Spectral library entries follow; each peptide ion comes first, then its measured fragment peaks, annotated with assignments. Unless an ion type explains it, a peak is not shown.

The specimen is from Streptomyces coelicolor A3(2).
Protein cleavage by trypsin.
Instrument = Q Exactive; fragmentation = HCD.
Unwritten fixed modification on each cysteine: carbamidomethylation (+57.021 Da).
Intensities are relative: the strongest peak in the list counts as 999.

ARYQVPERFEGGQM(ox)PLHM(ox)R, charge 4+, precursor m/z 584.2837
101.071	78	imm. Q
110.071	597	imm. H
112.086	72	imm. R-NH3
120.080	248	imm. F
136.075	258	imm. Y
158.091	74	y1-NH3
175.118	527	y1
211.118	436	b2-NH3
228.144	160	b2
258.155	260	y2-CH4SO
395.211	636	y3-CH4SO
459.211	191	y3
508.298	242	y4-CH4SO
519.263	345	b4
568.284	144	p-CH4SO^4+
568.533	182	p-CH4SO^4+ isotope
590.333	205	a5
605.347	999	y5-CH4SO
618.333	285	b5
638.819	145	b10^2+
669.345	225	y5
695.840	553	b12^2+
759.867	678	b13^2+
Certainty: 98%

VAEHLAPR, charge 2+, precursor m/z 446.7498
110.071	854	imm. H
112.086	251	imm. R-NH3
143.117	999	a2
153.101	149	b2-H2O
169.095	125	internal AP
171.111	621	b2
175.118	413	y1
223.154	133	internal HL-CO
249.097	208	internal EH-H2O
251.148	153	internal HL
255.143	273	y2-NH3
267.106	127	internal EH
272.170	206	y2
297.178	382	y5^2+
338.142	127	internal AEH
343.206	436	y3
456.289	702	y4
593.348	303	y5
722.388	186	y6
Certainty: 99%

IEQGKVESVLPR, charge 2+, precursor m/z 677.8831
101.071	378	imm. Q
102.055	210	imm. E
158.091	85	y1-NH3
175.118	314	y1
186.122	284	internal GK
215.137	479	a2
243.132	276	b2
255.143	328	y2-NH3
272.170	448	y2
368.226	84	y3-NH3
371.191	141	b3
385.253	223	y3
547.817	305	y10-H2O^2+
571.352	520	y5
700.394	851	y6
799.458	999	y7
927.551	217	y8
984.576	743	y9
Certainty: 99%